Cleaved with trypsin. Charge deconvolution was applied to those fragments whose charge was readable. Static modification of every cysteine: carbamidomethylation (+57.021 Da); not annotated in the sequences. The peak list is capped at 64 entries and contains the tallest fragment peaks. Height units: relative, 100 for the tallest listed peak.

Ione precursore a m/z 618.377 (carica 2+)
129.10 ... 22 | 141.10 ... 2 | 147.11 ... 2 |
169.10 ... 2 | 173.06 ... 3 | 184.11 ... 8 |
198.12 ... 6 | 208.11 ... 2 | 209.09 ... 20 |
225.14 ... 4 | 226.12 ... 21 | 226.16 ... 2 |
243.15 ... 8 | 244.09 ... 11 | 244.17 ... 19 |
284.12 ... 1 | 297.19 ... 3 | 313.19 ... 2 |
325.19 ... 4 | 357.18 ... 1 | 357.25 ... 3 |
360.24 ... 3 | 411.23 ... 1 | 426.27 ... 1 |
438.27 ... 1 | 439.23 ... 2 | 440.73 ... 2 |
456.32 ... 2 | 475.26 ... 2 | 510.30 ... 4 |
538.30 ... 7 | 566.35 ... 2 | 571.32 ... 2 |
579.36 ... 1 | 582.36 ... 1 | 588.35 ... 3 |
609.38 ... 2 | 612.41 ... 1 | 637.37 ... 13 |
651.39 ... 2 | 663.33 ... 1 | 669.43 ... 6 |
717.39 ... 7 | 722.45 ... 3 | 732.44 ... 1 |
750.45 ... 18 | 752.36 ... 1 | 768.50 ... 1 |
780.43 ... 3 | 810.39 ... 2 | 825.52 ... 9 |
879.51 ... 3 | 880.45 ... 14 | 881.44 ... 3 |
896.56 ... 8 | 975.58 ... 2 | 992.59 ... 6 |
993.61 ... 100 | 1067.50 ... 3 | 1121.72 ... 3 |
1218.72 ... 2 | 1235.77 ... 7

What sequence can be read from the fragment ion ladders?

Converting the precursor at m/z 618.377 (2+) to neutral mass gives 1234.739 Da.

y series | from C-terminus | start H2O + H+ (19.018):
y1 147.11: +128.09 = K
y2 244.17: +97.06 = P
y3 357.25: +113.08 = L/I
y4 456.32: +99.07 = V
y 612.41: +156.09 = maybe R, or G + V; order not shown
y 669.43: +57.02 = G
y 768.50: +99.07 = V
y 825.52: +57.02 = G
y 896.56: +71.04 = A
y 993.61: +97.05 = P
y 1121.72: +128.11 = K
From the last y ion to the intact peptide (MH+): 114.03 = N

b ladder, read from the N-terminal end, beginning with a proton (1.007):
b2 243.15: +242.14 = maybe E + L/I, or K + N; order not shown
b4 411.23: +168.08 = maybe A + P; order not shown
b 780.43: +369.20 = a gap that this step does not resolve
b 879.51: +99.08 = V
b 992.59: +113.08 = L/I
MH+ - H2O - last b ion: 225.15 = maybe K + P; order not shown

Result: NKPAGVG(156.09 Da)VLPK, incomplete where a mass is shown. Read L as L or I.

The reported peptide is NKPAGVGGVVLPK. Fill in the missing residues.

- GV: calculated 156.090, observed 156.09
The whole peptide comes to 1234.740 Da, against 1234.739 measured.

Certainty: confident
Identified fragments:
mz,ion
993.61,y11
129.10,y1-H2O
226.12,b2-NH3
244.17,y2
825.52,y9
243.15,b2
896.56,y10
669.43,y7
992.59,b11
325.19,PAGV internal
225.14,b2-H2O
1121.72,y12
879.51,b10
357.25,y3
297.19,KPA internal
780.43,b9
226.16,y2-H2O
169.10,PA internal
141.10,PA-CO internal
147.11,y1
456.32,y4
609.38,p-H2O²⁺
439.23,PAGVGG internal
313.19,VGGV internal
768.50,y8
411.23,b4
612.41,y6